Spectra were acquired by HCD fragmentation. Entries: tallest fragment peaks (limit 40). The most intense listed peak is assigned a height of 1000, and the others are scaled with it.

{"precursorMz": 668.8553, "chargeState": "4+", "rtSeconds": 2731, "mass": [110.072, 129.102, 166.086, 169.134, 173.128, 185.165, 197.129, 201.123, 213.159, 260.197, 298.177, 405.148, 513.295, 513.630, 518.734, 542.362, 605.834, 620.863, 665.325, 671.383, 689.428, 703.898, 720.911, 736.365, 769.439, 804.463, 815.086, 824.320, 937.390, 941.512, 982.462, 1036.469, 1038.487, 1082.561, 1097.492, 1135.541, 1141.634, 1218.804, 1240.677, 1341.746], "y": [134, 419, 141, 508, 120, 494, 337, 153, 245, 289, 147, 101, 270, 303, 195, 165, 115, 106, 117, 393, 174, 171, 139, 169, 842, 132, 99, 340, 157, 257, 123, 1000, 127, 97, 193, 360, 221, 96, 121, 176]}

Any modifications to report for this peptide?
No modifications to list.

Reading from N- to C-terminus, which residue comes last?
Leucine or isoleucine [L/I].

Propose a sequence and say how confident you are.
VLEAHDAQGDVPVTVTVHDFPGKKL
Confidence: very high

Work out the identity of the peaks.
{"y(2)": 260.20, "y(5)": 542.36, "y(6)": 689.43, "y(7)": 804.46, "y(8)": 941.51, "y(10)": 1141.63, "y(11)(2+)": 620.86, "y(12)": 1341.75, "y(12)(2+)": 671.38, "y(13)(2+)": 720.91, "y(14)(2+)": 769.44, "y(14)(3+)": 513.30, "b(2)": 213.16, "b(6)": 665.33, "b(7)": 736.37, "b(10)": 1036.47, "b(10)(2+)": 518.73, "b(11)": 1135.54, "a(2)": 185.17, "internal VP-28": 169.13, "internal VT-28": 173.13, "internal VP": 197.13, "internal VT": 201.12, "internal PVT": 298.18, "Imm-H": 110.07, "y(14)(3+) 13C": 513.63}

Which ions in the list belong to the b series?
b2, b6, b7, b10 and b11.

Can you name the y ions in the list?
y2, y5, y6, y7, y8, y10, y11, y12, y13 and y14.